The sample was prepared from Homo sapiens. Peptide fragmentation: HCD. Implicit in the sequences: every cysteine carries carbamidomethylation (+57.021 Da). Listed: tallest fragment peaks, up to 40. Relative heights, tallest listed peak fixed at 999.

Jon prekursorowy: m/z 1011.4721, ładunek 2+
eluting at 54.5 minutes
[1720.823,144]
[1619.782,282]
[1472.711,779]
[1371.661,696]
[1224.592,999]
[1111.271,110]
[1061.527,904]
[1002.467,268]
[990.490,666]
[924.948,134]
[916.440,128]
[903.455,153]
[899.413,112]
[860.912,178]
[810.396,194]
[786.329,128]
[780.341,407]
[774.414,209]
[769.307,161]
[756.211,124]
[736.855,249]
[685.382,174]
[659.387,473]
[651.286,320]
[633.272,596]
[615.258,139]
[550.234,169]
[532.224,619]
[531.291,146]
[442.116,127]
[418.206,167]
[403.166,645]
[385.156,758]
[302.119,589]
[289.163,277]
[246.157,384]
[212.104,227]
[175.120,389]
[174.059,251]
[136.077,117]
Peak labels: 175.12 [y(1) +R] | 289.16 [y(2) +N] | 418.21 [y(3) +E] | 531.29 [y(4) +L] | 659.39 [y(5) +K] | 774.41 [y(6) +D] | 903.46 [y(7) +E] | 990.49 [y(8) +S] | 1061.53 [y(9) +A] | 1224.59 [y(10) +Y] | 1371.66 [y(11) +F] | 1472.71 [y(12) +T] | 736.86 [y(12)(2+)] | 1619.78 [y(13) +F] | 810.40 [y(13)(2+)] | 1720.82 [y(14) +T] | 860.91 [y(14)(2+)] | 924.95 [y(15)(2+) +Q] | 174.06 [b(1) +(+42.01)-M] | 302.12 [b(2) +Q] | 403.17 [b(3) +T] | 550.23 [b(4) +F] | 651.29 [b(5) +T] | 916.44 [y(15)-17(2+)] | 385.16 [b(3)-18] | 532.22 [b(4)-18] | 633.27 [b(5)-18] | 780.34 [b(6)-18] | 1002.47 [parent-18(2+)] | 136.08 [imm(Y)]
Peptide call: (+42.01)-MQTFTFYASEDKLENR
Estimated probability: 99%
PTMs: acetylation on the N-terminus | Elemental formula: C89H132N22O30S | Precursor mass error: +4.7 ppm | Cleavages seen: 15 of 15 | Source protein: Betaine--homocysteine S-methyltransferase 1 (BHMT, Q93088) | Protein positions: 71-86 | Organism: Homo sapiens | Precursor neutral mass: 2020.930 Da | Residues whose order the peaks leave open: none